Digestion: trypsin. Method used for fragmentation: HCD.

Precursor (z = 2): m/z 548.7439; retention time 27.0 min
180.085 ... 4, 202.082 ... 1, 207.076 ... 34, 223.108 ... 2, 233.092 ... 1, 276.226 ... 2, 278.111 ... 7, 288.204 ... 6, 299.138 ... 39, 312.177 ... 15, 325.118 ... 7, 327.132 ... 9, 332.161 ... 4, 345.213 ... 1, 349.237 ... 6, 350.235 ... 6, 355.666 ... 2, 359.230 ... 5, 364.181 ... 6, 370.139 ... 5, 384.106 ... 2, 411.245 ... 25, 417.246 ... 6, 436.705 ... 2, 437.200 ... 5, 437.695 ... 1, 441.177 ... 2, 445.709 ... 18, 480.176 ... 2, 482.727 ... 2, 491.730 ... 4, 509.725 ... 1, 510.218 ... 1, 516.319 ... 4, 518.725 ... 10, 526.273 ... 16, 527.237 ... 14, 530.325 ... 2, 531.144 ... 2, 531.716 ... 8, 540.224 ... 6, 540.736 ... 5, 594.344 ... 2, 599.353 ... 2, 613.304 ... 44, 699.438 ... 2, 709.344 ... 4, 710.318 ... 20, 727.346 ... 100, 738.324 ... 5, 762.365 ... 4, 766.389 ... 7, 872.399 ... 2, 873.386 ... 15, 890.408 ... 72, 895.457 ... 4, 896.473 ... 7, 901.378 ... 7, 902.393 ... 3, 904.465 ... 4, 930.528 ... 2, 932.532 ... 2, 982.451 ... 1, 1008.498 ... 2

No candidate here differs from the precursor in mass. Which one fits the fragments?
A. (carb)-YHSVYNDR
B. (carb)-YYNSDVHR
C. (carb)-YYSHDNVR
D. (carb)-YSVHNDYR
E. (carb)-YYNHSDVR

B.

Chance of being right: 99%
Peak labels: [(202.082, "internal NS"), (207.076, "b(1)"), (278.111, "internal YN"), (312.177, "y(2)"), (355.666, "y(6)-NH3²⁺"), (364.181, "y(6)²⁺"), (370.139, "b(2)"), (411.245, "y(3)"), (436.705, "y(7)-H2O²⁺"), (445.709, "y(7)²⁺"), (526.273, "y(4)"), (540.224, "precursor-NH3²⁺"), (613.304, "y(5)"), (710.318, "y(6)-NH3"), (727.346, "y(6)"), (872.399, "y(7)-H2O"), (873.386, "y(7)-NH3"), (890.408, "y(7)")]